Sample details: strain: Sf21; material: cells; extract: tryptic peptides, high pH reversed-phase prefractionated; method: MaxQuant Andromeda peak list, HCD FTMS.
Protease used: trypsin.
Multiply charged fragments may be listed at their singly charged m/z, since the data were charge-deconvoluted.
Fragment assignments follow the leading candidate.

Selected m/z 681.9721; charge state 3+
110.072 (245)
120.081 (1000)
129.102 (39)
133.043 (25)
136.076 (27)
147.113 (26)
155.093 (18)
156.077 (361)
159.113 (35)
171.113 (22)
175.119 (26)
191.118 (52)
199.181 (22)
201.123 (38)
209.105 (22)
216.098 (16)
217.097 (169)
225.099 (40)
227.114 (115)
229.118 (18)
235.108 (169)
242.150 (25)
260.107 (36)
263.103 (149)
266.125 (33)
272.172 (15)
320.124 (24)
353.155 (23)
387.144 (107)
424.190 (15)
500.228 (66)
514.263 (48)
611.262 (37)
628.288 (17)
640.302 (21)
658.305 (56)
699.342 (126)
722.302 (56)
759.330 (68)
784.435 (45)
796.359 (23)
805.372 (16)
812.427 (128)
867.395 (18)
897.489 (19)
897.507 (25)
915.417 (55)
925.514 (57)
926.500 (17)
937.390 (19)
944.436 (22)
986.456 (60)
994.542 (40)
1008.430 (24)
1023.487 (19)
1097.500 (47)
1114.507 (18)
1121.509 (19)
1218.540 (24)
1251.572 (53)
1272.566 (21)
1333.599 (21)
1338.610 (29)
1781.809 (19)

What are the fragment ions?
{"156.077": "y1", "227.114": "y2", "387.144": "y3", "500.228": "y4", "628.288": "y5", "759.330": "y6", "915.417": "y8", "986.456": "y9", "1114.507": "y10", "1251.572": "y11", "1338.610": "y12", "1781.809": "y17", "263.103": "b2", "320.124": "b3", "209.105": "y2-H2O", "611.262": "y5-NH3", "235.108": "a2", "201.123": "internal-LS", "225.099": "internal-SH", "242.150": "internal-QL", "260.107": "internal-MQ", "266.125": "internal-HQ", "353.155": "internal-SHQ", "110.072": "imm(H)", "120.081": "imm(F)", "133.043": "imm(C(cam))"}

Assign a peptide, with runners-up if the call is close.
FDGDGTLSHQAGVMQLC[Carbamidomethyl]AH, probability 99%